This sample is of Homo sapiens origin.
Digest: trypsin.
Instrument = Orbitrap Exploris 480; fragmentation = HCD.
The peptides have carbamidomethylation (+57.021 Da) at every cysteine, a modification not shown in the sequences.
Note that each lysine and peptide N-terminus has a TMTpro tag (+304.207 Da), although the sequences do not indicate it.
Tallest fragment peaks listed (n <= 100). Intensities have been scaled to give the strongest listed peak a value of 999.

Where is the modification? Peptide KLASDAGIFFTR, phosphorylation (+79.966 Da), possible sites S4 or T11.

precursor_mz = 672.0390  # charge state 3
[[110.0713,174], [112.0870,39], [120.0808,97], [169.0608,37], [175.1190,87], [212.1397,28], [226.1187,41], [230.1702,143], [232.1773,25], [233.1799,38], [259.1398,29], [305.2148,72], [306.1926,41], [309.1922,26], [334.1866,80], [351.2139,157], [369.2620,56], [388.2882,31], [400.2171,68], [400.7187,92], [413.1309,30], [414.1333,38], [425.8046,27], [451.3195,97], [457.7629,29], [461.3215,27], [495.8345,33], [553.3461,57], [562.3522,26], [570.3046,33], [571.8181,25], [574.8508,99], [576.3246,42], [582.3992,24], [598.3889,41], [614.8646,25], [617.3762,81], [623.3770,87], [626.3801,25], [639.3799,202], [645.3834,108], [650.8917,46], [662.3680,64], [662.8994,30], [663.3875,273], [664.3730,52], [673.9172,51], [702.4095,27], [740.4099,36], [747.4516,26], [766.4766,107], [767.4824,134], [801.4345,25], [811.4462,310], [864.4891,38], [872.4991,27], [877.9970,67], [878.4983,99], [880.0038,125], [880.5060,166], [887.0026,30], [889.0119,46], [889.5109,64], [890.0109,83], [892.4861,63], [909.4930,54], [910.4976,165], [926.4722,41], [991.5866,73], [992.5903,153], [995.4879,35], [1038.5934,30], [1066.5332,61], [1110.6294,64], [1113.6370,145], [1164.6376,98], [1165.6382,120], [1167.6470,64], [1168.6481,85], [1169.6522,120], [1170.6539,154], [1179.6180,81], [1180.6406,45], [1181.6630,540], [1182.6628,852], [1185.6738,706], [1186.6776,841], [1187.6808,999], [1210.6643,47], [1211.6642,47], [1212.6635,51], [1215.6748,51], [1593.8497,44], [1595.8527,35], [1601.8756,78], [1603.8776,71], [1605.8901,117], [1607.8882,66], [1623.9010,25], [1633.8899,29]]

The modified residue is S4: KLAS[Phospho]DAGIFFTR. y6 at 740.4099, y7 at 811.4462 and y8 at 926.4722 can be matched with the modification on S4, but not with it on T11.

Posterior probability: 0.99
Peak annotations: R-NH3 immonium = 112.0870; F immonium = 120.0808; y1 = 175.1190; y2-NH3 = 259.1398; tag ion = 305.2148; b1++ = 369.2620; b2++ = 425.8046; b3++ = 461.3215; b4-H3PO4++ = 495.8345; b5-H3PO4++ = 553.3461; y4 = 570.3046; b7-H3PO4++ = 617.3762; precursor-H3PO4+++ = 639.3799; b8-H3PO4++ = 673.9172; y6 = 740.4099; b9-H3PO4++ = 747.4516; y7 = 811.4462; y8 = 926.4722; y9-H3PO4 = 995.4879; y10-H3PO4 = 1066.5332; y11-H3PO4 = 1179.6180